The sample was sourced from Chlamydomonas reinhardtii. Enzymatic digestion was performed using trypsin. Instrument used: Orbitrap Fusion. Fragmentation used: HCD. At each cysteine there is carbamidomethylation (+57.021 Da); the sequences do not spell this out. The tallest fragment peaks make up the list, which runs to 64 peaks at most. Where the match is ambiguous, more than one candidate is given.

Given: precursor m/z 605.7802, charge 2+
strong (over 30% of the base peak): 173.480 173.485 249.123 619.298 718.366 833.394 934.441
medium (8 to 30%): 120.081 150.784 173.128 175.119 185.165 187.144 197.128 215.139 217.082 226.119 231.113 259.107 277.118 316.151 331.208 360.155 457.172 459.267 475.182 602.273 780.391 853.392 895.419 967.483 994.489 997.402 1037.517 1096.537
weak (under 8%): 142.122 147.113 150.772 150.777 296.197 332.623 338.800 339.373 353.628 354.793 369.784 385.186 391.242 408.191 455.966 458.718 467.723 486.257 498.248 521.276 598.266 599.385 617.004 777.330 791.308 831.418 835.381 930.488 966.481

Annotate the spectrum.
y1 +R	175.119
y3 +GV	331.208
y4 +Q	459.267
y5 +C	619.298
y6 +V	718.366
y7 +D	833.394
y8 +T	934.441
y8^2+	467.723
b2 +EF	277.118
y5-NH3	602.273
y7-H2O^2+	408.191
y8-H2O^2+	458.718
b2-H2O	259.107
b3-H2O	360.155
b4-H2O	475.182
a2	249.123
internal-TD	217.082
internal-TDV	316.151
imm. F	120.081

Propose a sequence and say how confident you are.
EFTDVCQGVR
P(correct): 99%
Probable co-eluting peptide: ITVDSATLM(+15.99)NK, charge 2, m/z 604.81; its peaks: y1 147.113, b2 215.139, y4 521.276, y7 780.391, y8 895.419, y9 994.489